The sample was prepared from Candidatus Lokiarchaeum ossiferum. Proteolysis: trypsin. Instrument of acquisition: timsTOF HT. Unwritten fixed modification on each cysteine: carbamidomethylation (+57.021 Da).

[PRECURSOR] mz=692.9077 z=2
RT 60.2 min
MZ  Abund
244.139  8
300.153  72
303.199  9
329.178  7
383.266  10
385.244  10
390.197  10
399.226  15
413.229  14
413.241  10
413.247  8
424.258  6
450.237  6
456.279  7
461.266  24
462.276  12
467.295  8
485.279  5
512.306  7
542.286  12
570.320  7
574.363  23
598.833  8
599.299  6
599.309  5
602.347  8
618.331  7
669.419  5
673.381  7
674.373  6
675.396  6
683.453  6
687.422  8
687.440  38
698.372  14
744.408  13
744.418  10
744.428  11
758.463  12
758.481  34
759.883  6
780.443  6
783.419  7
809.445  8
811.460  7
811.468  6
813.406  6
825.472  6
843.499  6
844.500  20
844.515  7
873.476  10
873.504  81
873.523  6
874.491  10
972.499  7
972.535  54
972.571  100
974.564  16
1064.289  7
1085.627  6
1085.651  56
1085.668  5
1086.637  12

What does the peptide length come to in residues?
Residues: 14.

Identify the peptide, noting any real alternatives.
1. ADIIVDALLGTGVK (confident)

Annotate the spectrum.
b3 at 300.153, y3 at 303.199, a4 at 385.244, int(IVDA) at 399.226, b4 at 413.241, y5 at 461.266, b5 at 512.306, y6 at 574.363, y7-H2O at 669.419, y7 at 687.440, b7 at 698.372, y8 at 758.481, b8 at 811.460, y9 at 873.504, y10 at 972.571, y11 at 1085.651